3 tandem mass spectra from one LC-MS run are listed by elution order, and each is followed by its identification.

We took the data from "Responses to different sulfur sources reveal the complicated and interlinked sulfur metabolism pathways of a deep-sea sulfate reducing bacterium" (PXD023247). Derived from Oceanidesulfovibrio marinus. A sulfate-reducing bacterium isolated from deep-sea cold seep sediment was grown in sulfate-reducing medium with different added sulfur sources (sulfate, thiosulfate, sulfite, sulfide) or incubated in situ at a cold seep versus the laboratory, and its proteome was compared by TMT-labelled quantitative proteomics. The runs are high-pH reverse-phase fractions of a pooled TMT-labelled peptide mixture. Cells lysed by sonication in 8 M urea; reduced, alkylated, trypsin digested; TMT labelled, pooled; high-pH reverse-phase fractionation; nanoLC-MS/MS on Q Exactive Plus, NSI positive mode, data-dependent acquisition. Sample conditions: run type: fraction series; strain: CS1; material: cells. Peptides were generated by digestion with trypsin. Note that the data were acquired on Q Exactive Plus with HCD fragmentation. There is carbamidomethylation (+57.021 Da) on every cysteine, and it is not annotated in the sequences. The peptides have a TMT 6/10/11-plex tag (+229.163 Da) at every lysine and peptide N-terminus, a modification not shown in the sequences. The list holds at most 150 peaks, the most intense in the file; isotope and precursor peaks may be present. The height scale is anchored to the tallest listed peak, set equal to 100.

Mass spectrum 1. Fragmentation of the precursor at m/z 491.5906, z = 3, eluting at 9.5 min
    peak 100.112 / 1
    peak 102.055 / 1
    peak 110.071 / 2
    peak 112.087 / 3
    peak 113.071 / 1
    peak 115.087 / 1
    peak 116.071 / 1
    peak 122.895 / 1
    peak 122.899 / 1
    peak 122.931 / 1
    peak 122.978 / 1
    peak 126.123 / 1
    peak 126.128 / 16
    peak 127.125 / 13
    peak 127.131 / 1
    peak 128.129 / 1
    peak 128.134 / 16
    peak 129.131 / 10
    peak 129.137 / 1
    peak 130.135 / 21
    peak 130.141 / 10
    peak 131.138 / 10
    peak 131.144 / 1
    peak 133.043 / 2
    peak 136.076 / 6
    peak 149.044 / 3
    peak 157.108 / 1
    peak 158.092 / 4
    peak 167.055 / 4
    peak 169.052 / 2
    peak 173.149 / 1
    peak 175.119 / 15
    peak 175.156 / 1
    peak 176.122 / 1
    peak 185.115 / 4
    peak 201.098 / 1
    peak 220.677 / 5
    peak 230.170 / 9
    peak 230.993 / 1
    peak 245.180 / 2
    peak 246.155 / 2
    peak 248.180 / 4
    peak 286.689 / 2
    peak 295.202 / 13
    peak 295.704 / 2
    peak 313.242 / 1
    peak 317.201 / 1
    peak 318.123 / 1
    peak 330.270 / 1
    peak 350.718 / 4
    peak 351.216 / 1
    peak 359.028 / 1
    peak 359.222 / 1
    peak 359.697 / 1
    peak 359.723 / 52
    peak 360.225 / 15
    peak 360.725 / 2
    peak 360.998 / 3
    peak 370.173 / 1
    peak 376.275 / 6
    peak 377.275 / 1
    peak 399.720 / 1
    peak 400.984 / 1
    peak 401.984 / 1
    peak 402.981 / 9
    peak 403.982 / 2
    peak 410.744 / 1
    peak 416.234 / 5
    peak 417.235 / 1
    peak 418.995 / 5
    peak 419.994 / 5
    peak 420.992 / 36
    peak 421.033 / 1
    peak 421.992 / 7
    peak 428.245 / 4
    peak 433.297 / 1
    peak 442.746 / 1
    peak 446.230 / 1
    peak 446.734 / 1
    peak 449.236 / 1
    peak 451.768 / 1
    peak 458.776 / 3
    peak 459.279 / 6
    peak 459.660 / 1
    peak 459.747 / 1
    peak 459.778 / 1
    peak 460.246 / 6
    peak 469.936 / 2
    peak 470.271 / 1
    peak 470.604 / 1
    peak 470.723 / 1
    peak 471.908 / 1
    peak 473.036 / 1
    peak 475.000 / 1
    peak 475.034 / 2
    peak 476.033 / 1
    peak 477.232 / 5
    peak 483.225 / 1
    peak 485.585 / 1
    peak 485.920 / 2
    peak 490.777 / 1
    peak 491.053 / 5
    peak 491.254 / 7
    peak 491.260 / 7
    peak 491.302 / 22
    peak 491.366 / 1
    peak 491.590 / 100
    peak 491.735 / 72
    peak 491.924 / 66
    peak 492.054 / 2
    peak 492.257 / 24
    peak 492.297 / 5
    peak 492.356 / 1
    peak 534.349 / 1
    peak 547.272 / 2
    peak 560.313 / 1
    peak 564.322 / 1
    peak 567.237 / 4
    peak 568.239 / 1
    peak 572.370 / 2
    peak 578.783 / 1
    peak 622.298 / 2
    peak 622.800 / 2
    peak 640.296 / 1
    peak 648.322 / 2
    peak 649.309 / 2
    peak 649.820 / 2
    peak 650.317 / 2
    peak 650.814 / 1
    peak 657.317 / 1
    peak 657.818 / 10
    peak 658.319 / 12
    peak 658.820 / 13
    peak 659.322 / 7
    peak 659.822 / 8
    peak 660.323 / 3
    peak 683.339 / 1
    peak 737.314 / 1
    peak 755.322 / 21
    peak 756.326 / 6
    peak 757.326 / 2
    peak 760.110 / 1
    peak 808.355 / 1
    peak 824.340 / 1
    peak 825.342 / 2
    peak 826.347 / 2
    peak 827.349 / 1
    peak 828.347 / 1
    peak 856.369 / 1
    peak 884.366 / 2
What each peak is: 102.055 imm(E), 112.087 imm(R-NH3), 126.123 reporter ion, 126.128 reporter ion, 127.125 reporter ion, 127.131 reporter ion, 128.129 reporter ion, 128.134 reporter ion, 129.131 reporter ion, 129.137 reporter ion, 130.135 reporter ion, 130.141 reporter ion, 131.138 reporter ion, 131.144 reporter ion, 133.043 imm(C(cam)), 136.076 imm(Y), 157.108 y1-H2O, 158.092 y1-NH3, 175.119 y1, 176.122 y1 isotope, 230.170 intact tag, 286.689 y3-NH3 2+, 295.202 y3 2+, 295.704 y3 2+ isotope, 317.201 b1, 350.718 y4-H2O 2+, 351.216 y4-H2O 2+ isotope, 359.723 y4 2+, 360.225 y4 2+ isotope, 360.725 y4 2+ 2nd isotope, 449.236 a2, 477.232 b2, 485.585 p-H2O 3+, 485.920 p-H2O 3+ isotope, 491.590 p 3+, 491.924 p 3+ isotope, 492.257 p 3+ 2nd isotope, 572.370 y3-NH3, 578.783 y7 2+, 640.296 b3, 649.820 b7 2+, 650.317 b7 2+ isotope, 650.814 b7 2+ 2nd isotope, 737.314 b4-H2O, 755.322 b4, 756.326 b4 isotope, 757.326 b4 2nd isotope, 856.369 a5, 884.366 b5
Candidate peptides: {"SCYDEGKR": "98%"}

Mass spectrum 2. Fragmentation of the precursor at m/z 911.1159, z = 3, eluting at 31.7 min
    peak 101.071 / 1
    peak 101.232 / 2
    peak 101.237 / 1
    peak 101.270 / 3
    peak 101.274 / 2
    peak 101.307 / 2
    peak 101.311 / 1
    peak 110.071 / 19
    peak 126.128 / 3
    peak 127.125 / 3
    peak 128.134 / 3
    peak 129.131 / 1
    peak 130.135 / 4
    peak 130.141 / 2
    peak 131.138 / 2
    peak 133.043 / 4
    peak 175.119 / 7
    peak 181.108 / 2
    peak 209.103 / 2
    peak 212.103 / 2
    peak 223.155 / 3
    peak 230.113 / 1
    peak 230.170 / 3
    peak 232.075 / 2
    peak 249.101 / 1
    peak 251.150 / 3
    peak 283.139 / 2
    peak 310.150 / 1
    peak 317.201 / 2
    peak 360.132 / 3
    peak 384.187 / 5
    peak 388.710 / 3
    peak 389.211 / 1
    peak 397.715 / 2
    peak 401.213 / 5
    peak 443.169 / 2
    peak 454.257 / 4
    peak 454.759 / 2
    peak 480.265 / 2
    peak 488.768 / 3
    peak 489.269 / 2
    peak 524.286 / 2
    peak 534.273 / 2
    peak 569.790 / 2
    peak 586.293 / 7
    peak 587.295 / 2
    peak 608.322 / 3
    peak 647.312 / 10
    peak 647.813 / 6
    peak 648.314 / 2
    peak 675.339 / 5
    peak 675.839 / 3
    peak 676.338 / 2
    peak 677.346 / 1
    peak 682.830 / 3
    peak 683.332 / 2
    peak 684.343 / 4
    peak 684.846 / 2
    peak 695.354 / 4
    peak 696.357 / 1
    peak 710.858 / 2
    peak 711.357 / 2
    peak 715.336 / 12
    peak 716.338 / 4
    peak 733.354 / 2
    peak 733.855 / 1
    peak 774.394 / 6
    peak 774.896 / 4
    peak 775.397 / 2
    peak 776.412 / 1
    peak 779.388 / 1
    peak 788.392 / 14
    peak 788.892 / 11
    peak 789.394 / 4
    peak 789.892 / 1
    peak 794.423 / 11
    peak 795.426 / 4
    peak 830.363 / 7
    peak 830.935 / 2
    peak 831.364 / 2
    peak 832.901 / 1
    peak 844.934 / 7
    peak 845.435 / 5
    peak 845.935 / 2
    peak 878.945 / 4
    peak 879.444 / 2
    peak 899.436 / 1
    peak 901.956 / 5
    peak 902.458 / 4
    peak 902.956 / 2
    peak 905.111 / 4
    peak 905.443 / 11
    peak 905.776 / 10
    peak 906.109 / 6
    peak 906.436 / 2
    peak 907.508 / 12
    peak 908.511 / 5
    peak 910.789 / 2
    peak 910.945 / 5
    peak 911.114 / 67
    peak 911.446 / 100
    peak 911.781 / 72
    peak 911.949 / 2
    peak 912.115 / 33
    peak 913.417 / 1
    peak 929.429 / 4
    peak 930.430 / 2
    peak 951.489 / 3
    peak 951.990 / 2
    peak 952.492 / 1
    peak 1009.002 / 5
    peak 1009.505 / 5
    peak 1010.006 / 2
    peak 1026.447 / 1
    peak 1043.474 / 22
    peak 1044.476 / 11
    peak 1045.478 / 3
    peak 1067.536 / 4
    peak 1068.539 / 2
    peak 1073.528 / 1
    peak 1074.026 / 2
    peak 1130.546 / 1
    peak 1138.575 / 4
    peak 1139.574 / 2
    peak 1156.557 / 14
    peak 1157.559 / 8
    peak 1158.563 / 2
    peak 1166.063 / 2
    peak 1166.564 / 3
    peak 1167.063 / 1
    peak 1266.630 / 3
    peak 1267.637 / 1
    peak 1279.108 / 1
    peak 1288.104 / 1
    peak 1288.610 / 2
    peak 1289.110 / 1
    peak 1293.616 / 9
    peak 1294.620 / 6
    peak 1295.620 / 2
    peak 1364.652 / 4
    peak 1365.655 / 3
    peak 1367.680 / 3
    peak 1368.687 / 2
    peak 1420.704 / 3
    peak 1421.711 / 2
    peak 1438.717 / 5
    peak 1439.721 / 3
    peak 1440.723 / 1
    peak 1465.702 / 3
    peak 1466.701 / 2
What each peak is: 101.071 imm(Q), 110.071 imm(H), 126.128 reporter ion, 127.125 reporter ion, 128.134 reporter ion, 129.131 reporter ion, 130.135 reporter ion, 130.141 reporter ion, 131.138 reporter ion, 133.043 imm(C(cam)), 175.119 y1, 181.108 int AH-CO, 209.103 int AH, 212.103 int QT-H2O, 223.155 int HI-CO, 230.113 int QT, 230.170 intact tag, 232.075 int CA, 251.150 int HI, 283.139 int GGAP, 310.150 int TAH, 317.201 b1, 360.132 int CAQ, 384.187 y3-NH3, 401.213 y3, 480.265 b2, 586.293 y6, 587.295 y6 isotope, 608.322 b3, 647.312 y12 2+, 647.813 y12 2+ isotope, 648.314 y12 2+ 2nd isotope, 682.830 y13 2+, 683.332 y13 2+ isotope, 695.354 b4, 696.357 b4 isotope, 715.336 y7, 716.338 y7 isotope, 733.354 y14 2+, 733.855 y14 2+ isotope, 776.412 b5-H2O, 779.388 b12-H2O 2+, 788.392 b12 2+, 788.892 b12 2+ isotope, 789.394 b12 2+ 2nd isotope, 789.892 b12 2+ 3rd isotope, 794.423 b5, 795.426 b5 isotope, 830.363 y8, 831.364 y8 isotope, 832.901 y16 2+, 844.934 b13 2+, 845.435 b13 2+ isotope, 845.935 b13 2+ 2nd isotope, 901.956 b14 2+, 902.458 b14 2+ isotope, 902.956 b14 2+ 2nd isotope, 905.111 p-H2O 3+, 905.443 p-NH3 3+, 905.776 p-NH3 3+ isotope, 906.109 p-NH3 3+ 2nd isotope, 906.436 p-NH3 3+ 3rd isotope, 907.508 b6, 908.511 b6 isotope, 911.114 p 3+, 911.446 p 3+ isotope, 911.781 p 3+ 2nd isotope, 912.115 p 3+ 3rd isotope, 929.429 y9, 930.430 y9 isotope, 951.489 b15 2+, 951.990 b15 2+ isotope, 952.492 b15 2+ 2nd isotope, 1009.002 b16 2+, 1009.505 b16 2+ isotope, 1010.006 b16 2+ 2nd isotope, 1026.447 y10-NH3, 1043.474 y10, 1044.476 y10 isotope, 1045.478 y10 2nd isotope, 1067.536 b7, 1068.539 b7 isotope, 1073.528 b17 2+, 1074.026 b17 2+ isotope, 1130.546 b19 2+, 1138.575 b8, 1139.574 b8 isotope, 1156.557 y11, 1157.559 y11 isotope, 1158.563 y11 2nd isotope, 1166.063 b20 2+, 1166.564 b20 2+ isotope, 1167.063 b20 2+ 2nd isotope, 1266.630 b9, 1267.637 b9 isotope, 1279.108 b22 2+, 1293.616 y12, 1294.620 y12 isotope, 1295.620 y12 2nd isotope, 1364.652 y13, 1365.655 y13 isotope, 1367.680 b10, 1368.687 b10 isotope, 1420.704 b11-H2O, 1421.711 b11-H2O isotope, 1438.717 b11, 1439.721 b11 isotope, 1440.723 b11 2nd isotope, 1465.702 y14, 1466.701 y14 isotope
Candidate peptides: {"SYQSVICAQTAHINVDEGGAPER": "99%"}

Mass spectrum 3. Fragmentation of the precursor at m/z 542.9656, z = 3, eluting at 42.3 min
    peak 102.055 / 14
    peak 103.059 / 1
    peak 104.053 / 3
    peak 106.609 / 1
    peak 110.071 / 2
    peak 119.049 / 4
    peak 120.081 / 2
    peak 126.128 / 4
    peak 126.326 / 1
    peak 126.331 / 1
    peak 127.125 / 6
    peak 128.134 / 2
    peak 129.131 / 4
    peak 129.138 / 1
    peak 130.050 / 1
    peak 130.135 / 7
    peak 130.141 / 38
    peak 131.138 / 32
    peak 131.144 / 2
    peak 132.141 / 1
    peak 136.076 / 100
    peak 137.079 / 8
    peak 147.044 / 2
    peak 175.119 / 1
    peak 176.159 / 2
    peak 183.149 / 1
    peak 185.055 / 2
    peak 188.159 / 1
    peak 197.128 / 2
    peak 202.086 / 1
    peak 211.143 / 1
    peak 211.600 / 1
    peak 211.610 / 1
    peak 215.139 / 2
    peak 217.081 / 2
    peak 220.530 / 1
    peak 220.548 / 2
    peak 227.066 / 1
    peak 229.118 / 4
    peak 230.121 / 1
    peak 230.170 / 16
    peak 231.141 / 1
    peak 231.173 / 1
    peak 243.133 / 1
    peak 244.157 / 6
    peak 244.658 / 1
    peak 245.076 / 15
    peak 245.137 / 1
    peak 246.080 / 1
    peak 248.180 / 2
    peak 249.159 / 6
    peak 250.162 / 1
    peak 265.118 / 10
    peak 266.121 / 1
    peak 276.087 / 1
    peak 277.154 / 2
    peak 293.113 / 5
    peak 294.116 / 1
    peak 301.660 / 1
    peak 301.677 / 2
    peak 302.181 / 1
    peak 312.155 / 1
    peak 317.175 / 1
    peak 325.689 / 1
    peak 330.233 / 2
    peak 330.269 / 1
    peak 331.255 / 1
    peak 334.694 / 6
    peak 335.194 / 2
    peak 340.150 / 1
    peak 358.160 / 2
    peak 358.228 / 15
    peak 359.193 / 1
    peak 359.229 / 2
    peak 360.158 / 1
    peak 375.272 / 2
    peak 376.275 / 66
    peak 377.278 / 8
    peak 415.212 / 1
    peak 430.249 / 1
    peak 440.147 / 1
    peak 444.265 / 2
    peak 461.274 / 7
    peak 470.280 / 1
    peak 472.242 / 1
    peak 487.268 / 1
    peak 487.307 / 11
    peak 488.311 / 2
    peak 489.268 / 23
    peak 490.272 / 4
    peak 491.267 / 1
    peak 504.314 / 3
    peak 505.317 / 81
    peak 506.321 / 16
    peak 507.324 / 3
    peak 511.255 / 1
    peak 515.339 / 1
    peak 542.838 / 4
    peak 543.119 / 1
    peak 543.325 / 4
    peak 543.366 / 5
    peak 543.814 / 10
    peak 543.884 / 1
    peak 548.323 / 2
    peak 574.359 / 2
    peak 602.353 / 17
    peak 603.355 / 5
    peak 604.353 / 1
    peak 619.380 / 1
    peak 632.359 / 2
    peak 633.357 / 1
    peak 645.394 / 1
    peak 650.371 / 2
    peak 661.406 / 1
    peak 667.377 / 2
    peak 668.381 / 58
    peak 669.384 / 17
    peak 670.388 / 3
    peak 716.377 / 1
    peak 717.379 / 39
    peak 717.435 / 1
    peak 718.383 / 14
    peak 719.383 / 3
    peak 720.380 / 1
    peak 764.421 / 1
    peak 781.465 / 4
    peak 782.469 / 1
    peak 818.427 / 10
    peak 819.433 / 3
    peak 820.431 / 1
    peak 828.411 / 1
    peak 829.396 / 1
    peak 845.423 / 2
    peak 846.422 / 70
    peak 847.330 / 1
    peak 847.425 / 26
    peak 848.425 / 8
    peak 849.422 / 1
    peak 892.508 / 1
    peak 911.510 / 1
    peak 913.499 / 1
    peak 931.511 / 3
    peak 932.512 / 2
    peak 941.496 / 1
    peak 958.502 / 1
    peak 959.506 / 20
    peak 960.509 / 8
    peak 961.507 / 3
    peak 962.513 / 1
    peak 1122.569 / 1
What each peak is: 102.055 imm(E), 103.059 imm(E) isotope, 104.053 imm(M), 126.128 reporter ion, 127.125 reporter ion, 128.134 reporter ion, 129.131 reporter ion, 129.138 reporter ion, 130.135 reporter ion, 130.141 reporter ion, 131.138 reporter ion, 131.144 reporter ion, 132.141 reporter ion isotope, 136.076 imm(Y), 137.079 imm(Y) isotope, 215.139 int EL-CO, 217.081 int DE-CO, 227.066 int DE-H2O, 229.118 int LD, 230.121 int LD isotope, 230.170 intact tag, 231.173 intact tag isotope, 243.133 int EL, 244.157 y2-H2O 2+, 244.658 y2-H2O 2+ isotope, 245.076 int DE, 246.080 int DE isotope, 249.159 int LY-CO, 250.162 int LY-CO isotope, 265.118 int YE-CO, 266.121 int YE-CO isotope, 277.154 int LY, 293.113 int YE, 294.116 int YE isotope, 325.689 y3-H2O 2+, 330.233 a1, 334.694 y3 2+, 335.194 y3 2+ isotope, 340.150 int LDE-H2O, 358.160 int LDE, 358.228 b1, 359.229 b1 isotope, 360.158 int MLD, 376.275 y1, 377.278 y1 isotope, 461.274 a2, 472.242 b2-NH3, 487.307 y2-H2O, 488.311 y2-H2O isotope, 489.268 b2, 490.272 b2 isotope, 505.317 y2, 506.321 y2 isotope, 507.324 y2 2nd isotope, 574.359 a3, 602.353 b3, 603.355 b3 isotope, 604.353 b3 2nd isotope, 650.371 y3-H2O, 668.381 y3, 669.384 y3 isotope, 670.388 y3 2nd isotope, 717.379 b4, 718.383 b4 isotope, 719.383 b4 2nd isotope, 720.380 b4 3rd isotope, 781.465 y4, 782.469 y4 isotope, 818.427 a5, 819.433 a5 isotope, 820.431 a5 2nd isotope, 828.411 b5-H2O, 829.396 b5-NH3, 846.422 b5, 847.425 b5 isotope, 848.425 b5 2nd isotope, 849.422 b5 3rd isotope, 931.511 a6, 932.512 a6 isotope, 941.496 b6-H2O, 959.506 b6, 960.509 b6 isotope, 961.507 b6 2nd isotope, 962.513 b6 3rd isotope, 1122.569 b7
Candidate peptides: {"QMLDELYEK": "99%"}